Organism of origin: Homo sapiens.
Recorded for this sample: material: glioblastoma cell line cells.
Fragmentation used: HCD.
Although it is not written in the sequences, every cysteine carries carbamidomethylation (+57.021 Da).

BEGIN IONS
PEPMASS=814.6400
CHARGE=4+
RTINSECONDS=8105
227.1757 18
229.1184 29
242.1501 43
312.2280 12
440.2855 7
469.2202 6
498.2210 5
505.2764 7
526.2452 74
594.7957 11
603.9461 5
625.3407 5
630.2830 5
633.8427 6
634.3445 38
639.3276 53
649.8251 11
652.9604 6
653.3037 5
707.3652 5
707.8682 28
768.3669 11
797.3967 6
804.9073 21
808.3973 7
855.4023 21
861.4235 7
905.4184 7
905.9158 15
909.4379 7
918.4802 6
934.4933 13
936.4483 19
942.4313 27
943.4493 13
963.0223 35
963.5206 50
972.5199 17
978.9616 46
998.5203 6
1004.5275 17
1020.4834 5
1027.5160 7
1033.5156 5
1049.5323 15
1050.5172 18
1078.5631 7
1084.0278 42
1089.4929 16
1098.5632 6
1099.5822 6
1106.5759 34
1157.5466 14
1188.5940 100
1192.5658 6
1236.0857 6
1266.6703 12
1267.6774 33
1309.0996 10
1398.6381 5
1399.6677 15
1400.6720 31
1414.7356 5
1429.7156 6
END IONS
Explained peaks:
- 526.25: y_4
- 639.33: y_5
- 978.96: b_15 2+
- 1084.03: b_17 2+
- 942.43: y_8
- 855.40: y_7
- 1089.49: y_9
- 1157.55: b_18 2+
- 768.37: y_6
- 1309.10: b_21 2+
- 505.28: int(FPLF)
- 905.42: b_14 2+
- 1236.09: b_20-NH3 2+
- 1192.57: b_19-NH3 2+
- 652.96: b_15 3+
- 469.22: y_3
- 603.95: b_14 3+
Best hit: IYKDQMEYM[Oxidation]LQNHVFPLFSSELGYMR
Chance of being right: 45%
Alternative assignments: IYKDQM[Oxidation]EYMLQNHVFPLFSSELGYMR (45%)
The fragments leave the site open.
Source protein: Importin-7 (IPO7, O95373)
Position in protein: 448-473
Neutral mass: 3254.531 Da